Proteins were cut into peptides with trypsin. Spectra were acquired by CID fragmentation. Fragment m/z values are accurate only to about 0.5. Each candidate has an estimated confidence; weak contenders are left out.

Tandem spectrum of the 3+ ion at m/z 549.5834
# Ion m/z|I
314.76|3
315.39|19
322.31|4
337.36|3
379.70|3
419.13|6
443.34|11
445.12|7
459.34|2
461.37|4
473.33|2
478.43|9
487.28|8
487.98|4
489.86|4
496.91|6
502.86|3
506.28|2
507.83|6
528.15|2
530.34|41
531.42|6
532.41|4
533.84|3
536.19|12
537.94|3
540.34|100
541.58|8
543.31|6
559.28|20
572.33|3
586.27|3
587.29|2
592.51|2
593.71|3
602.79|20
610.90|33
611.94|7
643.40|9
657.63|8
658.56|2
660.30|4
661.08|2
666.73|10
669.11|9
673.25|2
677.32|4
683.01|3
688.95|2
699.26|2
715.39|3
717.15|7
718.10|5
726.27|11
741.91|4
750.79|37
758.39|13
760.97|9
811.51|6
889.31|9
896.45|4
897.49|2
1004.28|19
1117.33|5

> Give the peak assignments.
315.39 (y3), 379.70 (y7++), 419.13 (b4), 443.34 (y4), 461.37 (y8++), 489.86 (y9++), 506.28 (b5), 530.34 (y5), 531.42 (y5 iso1), 559.28 (b10++), 602.79 (b11++), 643.40 (y6), 657.63 (b12-H2O++), 666.73 (b12++), 669.11 (b6), 726.27 (b7), 750.79 (b14++), 758.39 (y7), 889.31 (b8), 1004.28 (b9), 1117.33 (b10)

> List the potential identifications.
AM[Oxidation]AESYGYDISQPAK
Estimated confidence: near certain, 99%

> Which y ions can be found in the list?
y3, y4, y5, y6, y7, y8 and y9.

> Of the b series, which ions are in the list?
b4, b5, b6, b7, b8, b9, b10, b11, b12 and b14.

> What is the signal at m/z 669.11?
The annotation at m/z 669.11 is b6, which stands for the first 6 residues (AMAESY), charge 1+.